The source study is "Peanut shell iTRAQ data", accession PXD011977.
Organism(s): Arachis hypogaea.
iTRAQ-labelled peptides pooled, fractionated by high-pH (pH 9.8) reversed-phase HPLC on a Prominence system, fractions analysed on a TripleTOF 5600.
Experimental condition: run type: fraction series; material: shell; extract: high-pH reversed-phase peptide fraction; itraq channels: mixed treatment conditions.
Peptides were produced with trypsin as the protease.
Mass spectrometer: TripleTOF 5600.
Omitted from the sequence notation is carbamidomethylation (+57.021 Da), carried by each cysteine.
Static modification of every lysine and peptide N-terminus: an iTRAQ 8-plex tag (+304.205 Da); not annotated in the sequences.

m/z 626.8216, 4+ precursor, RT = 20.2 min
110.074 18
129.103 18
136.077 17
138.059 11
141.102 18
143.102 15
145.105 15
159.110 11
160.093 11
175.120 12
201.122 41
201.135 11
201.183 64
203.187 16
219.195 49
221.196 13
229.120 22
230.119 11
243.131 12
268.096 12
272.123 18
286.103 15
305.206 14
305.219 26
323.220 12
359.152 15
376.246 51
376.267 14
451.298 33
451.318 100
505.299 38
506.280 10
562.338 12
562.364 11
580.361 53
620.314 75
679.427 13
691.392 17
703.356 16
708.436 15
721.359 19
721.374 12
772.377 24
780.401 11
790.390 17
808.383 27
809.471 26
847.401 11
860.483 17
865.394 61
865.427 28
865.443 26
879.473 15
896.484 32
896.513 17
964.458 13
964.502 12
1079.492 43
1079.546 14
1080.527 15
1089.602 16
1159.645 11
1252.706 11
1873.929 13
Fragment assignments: y1+ (451.318) | y2+ (580.361) | y4+ (809.471) | y5+ (896.513) | b1+ (376.246) | b2+ (505.299) | b3+ (620.314) | b4+ (721.374) | b5+ (808.383) | b6+ (865.427) | b7+ (964.502) | y3-NH3+ (691.392) | y5-NH3+ (879.473) | b4-H2O+ (703.356) | b5-H2O+ (790.390) | b6-H2O+ (847.401)
Peptide: AEDTSGVDLESSLSTQEK
Match confidence: 99%
Other contenders: none found
Formula: C90[13C]14H174N26[15N]2O42
Theoretical neutral mass: 2503.2751 Da
Explained intensity: 36%
Cleavages seen: 11 of 17
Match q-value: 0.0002
Taxon: Arachis hypogaea
Order not fixed by the main ion series: D8-L13, T15-Q16